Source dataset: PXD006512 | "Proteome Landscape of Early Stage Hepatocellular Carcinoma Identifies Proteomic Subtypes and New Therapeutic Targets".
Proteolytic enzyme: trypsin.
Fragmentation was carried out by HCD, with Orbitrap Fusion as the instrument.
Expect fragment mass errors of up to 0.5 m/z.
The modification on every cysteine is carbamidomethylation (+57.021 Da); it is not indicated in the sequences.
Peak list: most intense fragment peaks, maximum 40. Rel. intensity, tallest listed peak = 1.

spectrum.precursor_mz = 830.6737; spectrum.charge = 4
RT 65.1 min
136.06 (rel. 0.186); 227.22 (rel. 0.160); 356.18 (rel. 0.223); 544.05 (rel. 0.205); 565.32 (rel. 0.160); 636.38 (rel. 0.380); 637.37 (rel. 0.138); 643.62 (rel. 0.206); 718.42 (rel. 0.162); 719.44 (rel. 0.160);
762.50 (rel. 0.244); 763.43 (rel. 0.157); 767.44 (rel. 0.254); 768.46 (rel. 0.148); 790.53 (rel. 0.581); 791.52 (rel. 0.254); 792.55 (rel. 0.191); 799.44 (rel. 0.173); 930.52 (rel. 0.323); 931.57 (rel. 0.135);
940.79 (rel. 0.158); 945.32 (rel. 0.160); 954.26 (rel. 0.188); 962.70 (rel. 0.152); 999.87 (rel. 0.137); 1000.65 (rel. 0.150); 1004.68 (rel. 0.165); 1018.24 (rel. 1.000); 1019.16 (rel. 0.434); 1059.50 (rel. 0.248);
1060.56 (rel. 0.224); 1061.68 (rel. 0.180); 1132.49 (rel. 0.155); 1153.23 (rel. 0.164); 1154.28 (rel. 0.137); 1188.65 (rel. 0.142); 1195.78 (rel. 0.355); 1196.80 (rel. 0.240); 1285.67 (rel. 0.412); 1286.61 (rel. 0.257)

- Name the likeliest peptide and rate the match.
  * LRPPPSAAPQAILCHPSLQPEEYMAYVQR (very high)

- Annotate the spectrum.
  565.32: y(4)+, 636.38: y(5)+, 767.44: y(6)+, 930.52: y(7)+, 1059.50: y(8)+, 1188.65: y(9)+, 1285.67: y(10)+, 643.62: y(10)++, 1004.68: y(16)++, 1153.23: y(19)++, 790.53: b(8)+, 544.05: b(11)++, 954.26: b(18)++, 1018.24: b(19)++, 1195.78: b(22)++, 762.50: a(8)+, 136.06: immonium Y, 637.37: y(5)+ 13C, 768.46: y(6)+ 13C, 791.52: b(8)+ 13C, 931.57: y(7)+ 13C, 1286.61: y(10)+ 13C